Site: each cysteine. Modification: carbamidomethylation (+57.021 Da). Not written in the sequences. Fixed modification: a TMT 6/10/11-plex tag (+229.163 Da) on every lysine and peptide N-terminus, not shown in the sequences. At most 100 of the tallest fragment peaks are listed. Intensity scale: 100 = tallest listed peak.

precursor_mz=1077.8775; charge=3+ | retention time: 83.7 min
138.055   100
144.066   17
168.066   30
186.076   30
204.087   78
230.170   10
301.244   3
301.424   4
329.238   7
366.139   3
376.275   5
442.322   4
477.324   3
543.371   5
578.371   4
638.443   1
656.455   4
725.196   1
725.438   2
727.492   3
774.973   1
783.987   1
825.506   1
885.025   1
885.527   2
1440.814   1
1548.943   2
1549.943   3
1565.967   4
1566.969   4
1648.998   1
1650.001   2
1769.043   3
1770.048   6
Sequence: VLTLANFTTK, glycosylated (about 1664 Da of glycan, composition uncertain), taking the precursor as the M+2 isotope peak
Posterior probability: 0.90
Also possible: none found
Annotated peaks:
HexNAc fragment oxonium: 138.055
HexNAc fragment oxonium: 144.066
HexNAc-2H2O oxonium: 168.066
HexNAc-H2O oxonium: 186.076
HexNAc oxonium: 204.087
tag ion: 230.170
a1: 301.244
b1: 329.238
HexHexNAc oxonium: 366.139
y1: 376.275
b2: 442.322
y2: 477.324
b3: 543.371
y3: 578.371
b4-H2O: 638.443
b4: 656.455
y4: 725.438
b5: 727.492
Y1²⁺: 885.025
Y1²⁺ M+1: 885.527
Y0: 1565.967
Y0 M+1: 1566.969
Y1: 1769.043
Y1 M+1: 1770.048

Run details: Sample origin: Mus musculus. The sample: run type: fraction series; material: hippocampus; time: 12 months of age; extract: RIPA-insoluble fraction (8 M urea, 2% SDS); tmt mix: wild type and N40K transgenic; fraction: 34. Protease for the digest: trypsin. Fragmentation: HCD; instrument: Q Exactive HF.